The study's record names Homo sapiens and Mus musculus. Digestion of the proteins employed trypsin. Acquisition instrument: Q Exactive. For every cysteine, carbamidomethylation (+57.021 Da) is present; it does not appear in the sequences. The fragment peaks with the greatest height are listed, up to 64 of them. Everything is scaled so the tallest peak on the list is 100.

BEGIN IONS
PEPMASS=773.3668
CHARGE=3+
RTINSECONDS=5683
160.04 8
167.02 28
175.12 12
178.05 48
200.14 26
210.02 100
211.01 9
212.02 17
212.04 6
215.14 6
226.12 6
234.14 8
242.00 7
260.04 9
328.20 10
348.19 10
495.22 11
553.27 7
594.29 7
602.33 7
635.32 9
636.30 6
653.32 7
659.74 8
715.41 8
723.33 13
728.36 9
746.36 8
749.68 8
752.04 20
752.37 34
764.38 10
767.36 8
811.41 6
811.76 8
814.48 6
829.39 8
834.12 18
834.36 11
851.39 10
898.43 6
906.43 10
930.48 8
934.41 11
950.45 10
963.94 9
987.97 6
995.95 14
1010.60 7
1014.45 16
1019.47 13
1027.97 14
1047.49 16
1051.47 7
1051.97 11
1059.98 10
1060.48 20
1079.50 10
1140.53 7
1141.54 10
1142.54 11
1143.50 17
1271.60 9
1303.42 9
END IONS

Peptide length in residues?
It contains 19 residues.

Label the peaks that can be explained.
234.14  y2 +SK
348.19  y3 +N
495.22  y4 +M(ox)
594.29  y5 +V
723.33  y6 +E
851.39  y7 +Q
1014.45  y8 +Y
1143.50  y9 +E
1271.60  y10 +K
636.30  y10²⁺
829.39  y13²⁺ +CLL
995.95  y16²⁺ +DM(ox)A
1059.98  y17²⁺ +Q
749.68  y18³⁺ +K
200.14  b2 +AK
328.20  b3 +Q
934.41  b8
1047.49  b9 +L
834.36  y7-NH3
950.45  y8-CH4SO
1079.50  y9-CH4SO
963.94  y16-CH4SO²⁺
1027.97  y17-CH4SO²⁺
1051.47  y17-NH3²⁺
752.04  parent-CH4SO³⁺
767.36  parent-H2O³⁺
752.37  parent-CH4SO³⁺ isotope
1051.97  y17-NH3²⁺ isotope
1060.48  y17²⁺ isotope

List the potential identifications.
AKQDM(ox)ACLLKEYQEVM(ox)NSK
Confidence: 99%